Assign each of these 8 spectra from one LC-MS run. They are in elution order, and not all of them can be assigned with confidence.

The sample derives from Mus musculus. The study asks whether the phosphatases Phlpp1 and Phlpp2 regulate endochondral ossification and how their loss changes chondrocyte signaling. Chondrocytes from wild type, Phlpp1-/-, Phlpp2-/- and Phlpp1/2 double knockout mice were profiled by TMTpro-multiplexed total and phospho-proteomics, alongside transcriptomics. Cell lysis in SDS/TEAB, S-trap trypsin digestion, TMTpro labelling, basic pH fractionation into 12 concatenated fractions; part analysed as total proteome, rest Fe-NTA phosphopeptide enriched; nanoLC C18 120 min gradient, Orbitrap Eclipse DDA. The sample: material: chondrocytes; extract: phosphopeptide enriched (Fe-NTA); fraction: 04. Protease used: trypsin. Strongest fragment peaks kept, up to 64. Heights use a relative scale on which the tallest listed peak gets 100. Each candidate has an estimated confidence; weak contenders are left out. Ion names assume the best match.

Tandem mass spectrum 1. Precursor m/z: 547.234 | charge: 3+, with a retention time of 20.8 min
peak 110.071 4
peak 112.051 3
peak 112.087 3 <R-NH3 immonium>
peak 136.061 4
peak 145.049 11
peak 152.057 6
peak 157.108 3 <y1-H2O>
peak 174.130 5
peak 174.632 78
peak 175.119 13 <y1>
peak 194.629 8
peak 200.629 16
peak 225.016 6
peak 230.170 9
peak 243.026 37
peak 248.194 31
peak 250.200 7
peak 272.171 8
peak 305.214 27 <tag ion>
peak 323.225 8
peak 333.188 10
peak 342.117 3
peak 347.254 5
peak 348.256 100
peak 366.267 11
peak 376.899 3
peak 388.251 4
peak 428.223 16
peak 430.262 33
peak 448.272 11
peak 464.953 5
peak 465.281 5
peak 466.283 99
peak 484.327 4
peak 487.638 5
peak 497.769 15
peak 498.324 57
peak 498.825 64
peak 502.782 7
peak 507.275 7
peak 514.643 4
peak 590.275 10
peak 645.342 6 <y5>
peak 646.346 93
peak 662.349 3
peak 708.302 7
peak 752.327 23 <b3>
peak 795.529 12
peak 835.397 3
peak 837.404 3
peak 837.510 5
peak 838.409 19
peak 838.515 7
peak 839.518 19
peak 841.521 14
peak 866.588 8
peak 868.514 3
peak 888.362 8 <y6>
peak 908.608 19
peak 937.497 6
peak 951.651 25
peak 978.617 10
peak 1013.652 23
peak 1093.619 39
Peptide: [+304.2071]-FY[+79.9663]GY[+79.9663]DNLQR
Confidence in the match: 0.90
Not ruled out: none found

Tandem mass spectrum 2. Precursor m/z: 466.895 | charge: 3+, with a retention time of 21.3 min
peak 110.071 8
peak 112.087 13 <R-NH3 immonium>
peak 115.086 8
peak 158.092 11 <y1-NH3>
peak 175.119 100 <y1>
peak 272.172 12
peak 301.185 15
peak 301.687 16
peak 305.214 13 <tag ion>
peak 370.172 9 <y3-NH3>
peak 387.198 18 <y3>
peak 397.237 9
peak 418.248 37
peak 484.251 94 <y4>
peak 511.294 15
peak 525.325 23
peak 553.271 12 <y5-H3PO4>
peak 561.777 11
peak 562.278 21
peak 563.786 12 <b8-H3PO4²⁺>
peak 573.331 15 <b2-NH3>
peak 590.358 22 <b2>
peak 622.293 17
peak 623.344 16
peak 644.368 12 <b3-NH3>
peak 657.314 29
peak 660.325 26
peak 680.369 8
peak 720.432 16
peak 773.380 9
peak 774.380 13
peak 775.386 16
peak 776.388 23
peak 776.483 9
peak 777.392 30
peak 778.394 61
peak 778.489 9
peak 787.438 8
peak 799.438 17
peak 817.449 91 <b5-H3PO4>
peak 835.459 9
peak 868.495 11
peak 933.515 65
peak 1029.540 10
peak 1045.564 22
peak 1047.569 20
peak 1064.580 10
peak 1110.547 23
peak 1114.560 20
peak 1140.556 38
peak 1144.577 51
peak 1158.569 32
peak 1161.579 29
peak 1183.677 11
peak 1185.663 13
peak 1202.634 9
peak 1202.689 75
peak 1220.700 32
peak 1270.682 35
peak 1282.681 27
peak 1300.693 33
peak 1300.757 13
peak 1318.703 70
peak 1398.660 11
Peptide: [+304.2071]-ERASS[+79.9663]PPDR
Confidence in the match: 0.95
Not ruled out: none found

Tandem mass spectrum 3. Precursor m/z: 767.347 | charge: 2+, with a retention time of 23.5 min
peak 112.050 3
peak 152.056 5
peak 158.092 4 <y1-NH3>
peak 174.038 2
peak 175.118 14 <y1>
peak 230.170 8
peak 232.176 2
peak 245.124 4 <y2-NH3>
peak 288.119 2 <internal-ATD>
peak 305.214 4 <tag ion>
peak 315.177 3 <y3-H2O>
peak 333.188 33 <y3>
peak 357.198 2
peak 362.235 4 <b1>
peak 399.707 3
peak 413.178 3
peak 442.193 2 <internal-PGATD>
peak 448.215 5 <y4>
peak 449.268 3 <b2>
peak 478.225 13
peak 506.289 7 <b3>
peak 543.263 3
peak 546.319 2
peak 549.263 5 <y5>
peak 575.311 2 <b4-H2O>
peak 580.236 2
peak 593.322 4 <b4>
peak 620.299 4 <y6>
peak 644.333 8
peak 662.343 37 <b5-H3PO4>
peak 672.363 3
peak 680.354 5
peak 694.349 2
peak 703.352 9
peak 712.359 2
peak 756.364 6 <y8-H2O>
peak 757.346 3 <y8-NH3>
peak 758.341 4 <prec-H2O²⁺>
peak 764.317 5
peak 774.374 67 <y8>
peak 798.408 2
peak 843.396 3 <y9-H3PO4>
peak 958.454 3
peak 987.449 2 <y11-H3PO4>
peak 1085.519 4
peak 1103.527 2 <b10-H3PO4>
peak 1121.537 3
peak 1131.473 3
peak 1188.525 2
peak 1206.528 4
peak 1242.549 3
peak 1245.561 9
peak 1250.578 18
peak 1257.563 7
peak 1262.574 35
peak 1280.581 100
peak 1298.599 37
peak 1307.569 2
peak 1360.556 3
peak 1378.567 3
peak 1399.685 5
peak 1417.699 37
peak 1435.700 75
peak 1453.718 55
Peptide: [+304.2071]-GSGSS[+79.9663]PGATDASR
Confidence in the match: 0.99
Not ruled out: none found

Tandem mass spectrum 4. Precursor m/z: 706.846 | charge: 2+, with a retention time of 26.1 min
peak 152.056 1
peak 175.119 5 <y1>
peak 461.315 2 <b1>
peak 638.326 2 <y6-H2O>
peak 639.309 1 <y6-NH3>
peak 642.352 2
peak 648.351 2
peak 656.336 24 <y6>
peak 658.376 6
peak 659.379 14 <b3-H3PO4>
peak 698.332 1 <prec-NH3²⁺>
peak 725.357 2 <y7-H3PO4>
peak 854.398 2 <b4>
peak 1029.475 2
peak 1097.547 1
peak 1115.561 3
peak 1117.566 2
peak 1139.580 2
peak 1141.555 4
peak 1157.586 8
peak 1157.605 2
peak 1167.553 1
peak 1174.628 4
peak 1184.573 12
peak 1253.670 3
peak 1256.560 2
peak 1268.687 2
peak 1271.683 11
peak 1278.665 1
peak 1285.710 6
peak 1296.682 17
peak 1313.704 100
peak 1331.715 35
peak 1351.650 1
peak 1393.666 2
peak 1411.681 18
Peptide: [+304.2071]-RES[+79.9663]PPSAER
Confidence in the match: 0.98
Not ruled out: none found

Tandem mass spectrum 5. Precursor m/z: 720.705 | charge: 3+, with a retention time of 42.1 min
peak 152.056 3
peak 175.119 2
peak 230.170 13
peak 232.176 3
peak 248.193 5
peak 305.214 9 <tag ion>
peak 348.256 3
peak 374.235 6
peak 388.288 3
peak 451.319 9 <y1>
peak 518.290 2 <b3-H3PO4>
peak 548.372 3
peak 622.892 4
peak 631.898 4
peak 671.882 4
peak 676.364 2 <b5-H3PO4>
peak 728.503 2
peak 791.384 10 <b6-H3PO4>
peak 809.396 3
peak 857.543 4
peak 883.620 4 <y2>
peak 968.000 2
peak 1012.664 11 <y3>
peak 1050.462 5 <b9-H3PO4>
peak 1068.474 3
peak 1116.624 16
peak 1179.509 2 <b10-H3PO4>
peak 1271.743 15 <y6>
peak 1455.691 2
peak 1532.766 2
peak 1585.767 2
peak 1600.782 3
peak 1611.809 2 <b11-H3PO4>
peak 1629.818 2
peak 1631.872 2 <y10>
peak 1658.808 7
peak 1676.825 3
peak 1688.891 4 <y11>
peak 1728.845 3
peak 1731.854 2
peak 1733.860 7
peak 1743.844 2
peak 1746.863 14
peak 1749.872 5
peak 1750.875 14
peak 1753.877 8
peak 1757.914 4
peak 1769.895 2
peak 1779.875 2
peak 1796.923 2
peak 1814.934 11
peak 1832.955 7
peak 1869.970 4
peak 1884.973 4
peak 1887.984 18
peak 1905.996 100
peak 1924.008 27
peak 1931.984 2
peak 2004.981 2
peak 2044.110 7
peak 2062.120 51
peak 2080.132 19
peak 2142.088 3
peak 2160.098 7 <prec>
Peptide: [+304.2071]-S[+79.9663]GSGTDGSDEK[+304.2071]K[+304.2071]
Confidence in the match: 0.85
Not ruled out: none found

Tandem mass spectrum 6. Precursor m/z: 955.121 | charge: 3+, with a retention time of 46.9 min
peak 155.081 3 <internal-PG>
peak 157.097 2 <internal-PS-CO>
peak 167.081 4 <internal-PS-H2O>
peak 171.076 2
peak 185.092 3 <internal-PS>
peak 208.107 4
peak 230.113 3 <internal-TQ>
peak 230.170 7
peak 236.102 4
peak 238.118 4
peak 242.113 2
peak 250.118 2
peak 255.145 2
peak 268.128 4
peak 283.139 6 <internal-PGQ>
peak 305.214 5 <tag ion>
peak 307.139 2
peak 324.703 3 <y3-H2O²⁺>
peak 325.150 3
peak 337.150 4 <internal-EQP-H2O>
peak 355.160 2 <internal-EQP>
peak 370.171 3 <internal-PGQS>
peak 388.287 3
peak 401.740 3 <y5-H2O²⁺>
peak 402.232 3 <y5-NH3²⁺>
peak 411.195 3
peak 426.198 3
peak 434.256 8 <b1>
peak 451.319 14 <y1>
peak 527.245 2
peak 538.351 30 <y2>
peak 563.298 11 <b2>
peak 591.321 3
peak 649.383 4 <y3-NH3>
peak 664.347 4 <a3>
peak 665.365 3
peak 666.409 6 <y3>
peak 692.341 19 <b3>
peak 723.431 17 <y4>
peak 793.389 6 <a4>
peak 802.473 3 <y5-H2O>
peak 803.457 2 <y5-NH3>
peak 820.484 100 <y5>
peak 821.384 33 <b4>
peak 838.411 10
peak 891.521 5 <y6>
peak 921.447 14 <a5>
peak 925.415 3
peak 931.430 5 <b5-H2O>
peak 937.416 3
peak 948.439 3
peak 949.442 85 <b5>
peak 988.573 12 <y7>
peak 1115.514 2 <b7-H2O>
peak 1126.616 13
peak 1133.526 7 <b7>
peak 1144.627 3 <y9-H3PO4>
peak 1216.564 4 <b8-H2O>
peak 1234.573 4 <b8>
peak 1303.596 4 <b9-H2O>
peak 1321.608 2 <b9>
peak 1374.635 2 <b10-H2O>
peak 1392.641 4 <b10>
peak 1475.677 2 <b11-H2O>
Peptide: [+304.2071]-EEEEQPSTSATQSS[+79.9663]PAPGQSK[+304.2071]
Confidence in the match: 0.75
Not ruled out: [+304.2071]-EEEEQPSTSATQS[+79.9663]SPAPGQSK[+304.2071] (0.20); [+304.2071]-EEEEQPSTSAT[+79.9663]QSSPAPGQSK[+304.2071] (0.05)

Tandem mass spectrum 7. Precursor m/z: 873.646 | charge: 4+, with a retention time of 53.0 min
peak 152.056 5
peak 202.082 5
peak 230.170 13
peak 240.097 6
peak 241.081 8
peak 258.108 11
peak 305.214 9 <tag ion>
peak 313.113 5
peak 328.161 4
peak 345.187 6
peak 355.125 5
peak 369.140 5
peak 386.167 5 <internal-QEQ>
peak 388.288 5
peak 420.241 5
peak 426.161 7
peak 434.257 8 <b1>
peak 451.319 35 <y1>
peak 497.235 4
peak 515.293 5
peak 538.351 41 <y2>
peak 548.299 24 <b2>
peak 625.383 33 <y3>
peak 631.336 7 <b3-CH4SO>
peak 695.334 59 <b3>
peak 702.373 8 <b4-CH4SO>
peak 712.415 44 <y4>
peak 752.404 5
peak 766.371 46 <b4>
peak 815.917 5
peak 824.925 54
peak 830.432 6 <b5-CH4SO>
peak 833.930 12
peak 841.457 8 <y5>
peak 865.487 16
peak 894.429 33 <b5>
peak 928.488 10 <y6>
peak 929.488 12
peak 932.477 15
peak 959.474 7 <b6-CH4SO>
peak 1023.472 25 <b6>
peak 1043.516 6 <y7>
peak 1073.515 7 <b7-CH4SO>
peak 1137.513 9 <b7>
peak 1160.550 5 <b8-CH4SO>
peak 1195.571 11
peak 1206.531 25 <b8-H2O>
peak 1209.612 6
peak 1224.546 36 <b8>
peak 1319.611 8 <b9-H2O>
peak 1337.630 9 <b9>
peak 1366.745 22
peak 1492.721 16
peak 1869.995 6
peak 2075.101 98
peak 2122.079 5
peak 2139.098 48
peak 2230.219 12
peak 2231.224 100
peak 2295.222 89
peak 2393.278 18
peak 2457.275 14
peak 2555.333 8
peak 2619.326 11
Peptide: [+304.2071]-ENM[+15.9949]AQENSIQEQGVTS[+79.9663]NTSDSESSSK[+304.2071]
Confidence in the match: 0.35
Not ruled out: [+304.2071]-ENM[+15.9949]AQENSIQEQGVTSNTS[+79.9663]DSESSSK[+304.2071] (0.25); [+304.2071]-ENM[+15.9949]AQENSIQEQGVT[+79.9663]SNTSDSESSSK[+304.2071] (0.20); [+304.2071]-ENM[+15.9949]AQENSIQEQGVTSNT[+79.9663]SDSESSSK[+304.2071] (0.15)

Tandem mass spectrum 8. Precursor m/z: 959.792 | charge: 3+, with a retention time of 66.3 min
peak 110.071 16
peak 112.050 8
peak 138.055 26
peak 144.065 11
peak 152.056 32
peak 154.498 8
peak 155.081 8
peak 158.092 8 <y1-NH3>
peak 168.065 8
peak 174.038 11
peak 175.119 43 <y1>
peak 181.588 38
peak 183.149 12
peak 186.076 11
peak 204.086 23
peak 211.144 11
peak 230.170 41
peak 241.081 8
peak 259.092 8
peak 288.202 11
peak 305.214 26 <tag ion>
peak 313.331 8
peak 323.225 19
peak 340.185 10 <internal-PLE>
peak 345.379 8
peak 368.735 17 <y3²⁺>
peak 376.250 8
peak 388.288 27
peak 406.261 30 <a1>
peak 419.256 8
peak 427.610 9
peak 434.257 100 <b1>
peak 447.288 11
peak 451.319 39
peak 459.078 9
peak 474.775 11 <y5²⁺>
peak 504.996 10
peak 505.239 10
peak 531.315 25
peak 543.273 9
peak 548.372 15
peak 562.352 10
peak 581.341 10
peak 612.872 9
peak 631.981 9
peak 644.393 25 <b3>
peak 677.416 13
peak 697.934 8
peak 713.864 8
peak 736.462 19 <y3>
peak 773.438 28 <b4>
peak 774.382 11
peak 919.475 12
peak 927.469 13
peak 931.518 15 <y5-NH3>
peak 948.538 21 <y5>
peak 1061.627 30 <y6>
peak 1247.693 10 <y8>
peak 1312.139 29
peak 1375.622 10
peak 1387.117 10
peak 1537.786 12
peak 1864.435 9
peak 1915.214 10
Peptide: [+304.2071]-EPLENS[+79.9663]ASESSDADLPDK[+304.2071]ER
Confidence in the match: 0.65
Not ruled out: [+304.2071]-EPLENSAS[+79.9663]ESSDADLPDK[+304.2071]ER (0.15); [+304.2071]-EPLENSASES[+79.9663]SDADLPDK[+304.2071]ER (0.05); [+304.2071]-EPLENSASESS[+79.9663]DADLPDK[+304.2071]ER (0.05)